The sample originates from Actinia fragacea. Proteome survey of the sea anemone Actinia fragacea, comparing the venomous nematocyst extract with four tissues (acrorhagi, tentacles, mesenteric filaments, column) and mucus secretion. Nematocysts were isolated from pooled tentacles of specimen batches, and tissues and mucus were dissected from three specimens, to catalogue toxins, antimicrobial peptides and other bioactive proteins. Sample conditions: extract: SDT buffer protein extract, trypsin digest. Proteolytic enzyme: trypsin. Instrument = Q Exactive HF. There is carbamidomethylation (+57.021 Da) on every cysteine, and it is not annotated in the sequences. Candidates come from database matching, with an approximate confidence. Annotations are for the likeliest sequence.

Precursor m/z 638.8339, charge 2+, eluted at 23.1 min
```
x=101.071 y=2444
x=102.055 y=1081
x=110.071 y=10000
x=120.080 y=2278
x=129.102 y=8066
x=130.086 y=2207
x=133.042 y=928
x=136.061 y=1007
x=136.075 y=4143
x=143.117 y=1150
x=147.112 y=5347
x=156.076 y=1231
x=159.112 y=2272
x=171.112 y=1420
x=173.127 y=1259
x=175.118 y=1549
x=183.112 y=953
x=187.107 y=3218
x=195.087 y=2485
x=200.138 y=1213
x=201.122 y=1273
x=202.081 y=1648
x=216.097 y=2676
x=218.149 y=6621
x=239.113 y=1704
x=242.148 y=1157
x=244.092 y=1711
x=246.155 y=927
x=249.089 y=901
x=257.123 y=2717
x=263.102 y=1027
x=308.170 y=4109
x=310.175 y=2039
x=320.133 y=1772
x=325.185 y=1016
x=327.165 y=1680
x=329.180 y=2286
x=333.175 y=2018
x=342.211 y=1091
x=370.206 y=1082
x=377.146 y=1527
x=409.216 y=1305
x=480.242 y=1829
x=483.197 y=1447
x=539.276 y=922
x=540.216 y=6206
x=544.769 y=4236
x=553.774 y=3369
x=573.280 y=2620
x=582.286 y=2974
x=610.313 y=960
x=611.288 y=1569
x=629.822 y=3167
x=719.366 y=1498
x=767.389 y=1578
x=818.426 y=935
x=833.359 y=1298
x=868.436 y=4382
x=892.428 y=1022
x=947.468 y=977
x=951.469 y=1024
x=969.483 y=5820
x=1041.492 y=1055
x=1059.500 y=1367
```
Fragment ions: 110.071 = imm(H) | 129.102 = y1-H2O | 218.149 = y2 | 969.483 = y9 | 147.112 = y1 | 868.436 = y8 | 544.769 = y10-H2O++ | 308.170 = b3 | 553.774 = y10++ | 629.822 = precursor-H2O++ | 582.286 = y11++ | 573.280 = y11-H2O++ | 195.087 = internal-GH | 120.080 = imm(F) | 130.086 = y1-NH3 | 333.175 = y3 | 480.242 = y4 | 239.113 = internal-HT | 767.389 = y7 | 171.112 = b2 | 1059.500 = b10 | 409.216 = b4 | 201.122 = y2-NH3 | 200.138 = y2-H2O | 143.117 = a2 | 1041.492 = b10-H2O | 263.102 = internal-FD | 951.469 = y9-H2O
Likeliest peptide: IGHTTSSIFDAK
Estimated probability: 0.99
Modifications: none
Calculated monoisotopic mass: 1275.6459 Da
Precursor mass error: +5.7 ppm
Matched intensity: 58%
Source protein: Glyceraldehyde-3-phosphate dehydrogenase (LOC116300146, A0A6P8I9T7)
Position in protein: 287-298
Neutral mass: 1275.653 Da
Residues whose order the peaks leave open: S6-I8